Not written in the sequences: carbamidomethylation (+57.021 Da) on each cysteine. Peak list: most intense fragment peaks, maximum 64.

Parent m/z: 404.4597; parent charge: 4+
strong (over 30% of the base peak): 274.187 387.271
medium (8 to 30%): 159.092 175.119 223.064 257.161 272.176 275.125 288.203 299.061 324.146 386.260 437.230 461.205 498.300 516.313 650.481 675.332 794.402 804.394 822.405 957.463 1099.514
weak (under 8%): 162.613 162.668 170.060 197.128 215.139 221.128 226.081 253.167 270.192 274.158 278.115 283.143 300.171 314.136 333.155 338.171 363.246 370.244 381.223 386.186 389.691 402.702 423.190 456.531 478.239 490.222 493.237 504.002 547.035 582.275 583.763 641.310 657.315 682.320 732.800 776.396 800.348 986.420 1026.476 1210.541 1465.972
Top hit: IWHHTFYNELRV
Assignment confidence: 99%
Elemental formula: C77H107N21O18; Precursor mass error: -0.4 ppm; Explained intensity: 63%; Precursor neutral mass: 1613.810 Da; Order not fixed by the main ion series: I1-W2, H4-T5, R11-V12
Peak assignments:
immonium W: 159.092
y2-NH3: 257.161
int(LR): 270.192
a2: 272.176
y2: 274.187
int(HH): 275.125
int(YN): 278.115
b2: 300.171
int(WH): 324.146
b5(2+): 338.171
y3-NH3: 370.244
y3: 387.271
b6-H2O(2+): 402.702
b3: 437.230
int(WHH): 461.205
b7(2+): 493.237
y4-H2O: 498.300
y4: 516.313
b5: 675.332
y6-NH3: 776.396
b6-H2O: 804.394
b6: 822.405
b8: 1099.514
b9-H2O: 1210.541

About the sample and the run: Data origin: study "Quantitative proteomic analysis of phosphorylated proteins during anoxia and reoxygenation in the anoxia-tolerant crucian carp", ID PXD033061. The sample is from Carassius carassius. Sample conditions: material: brain; extract: phosphopeptides (TiO2 enrichment). The proteins were cleaved with trypsin. The instrument used was Q Exactive.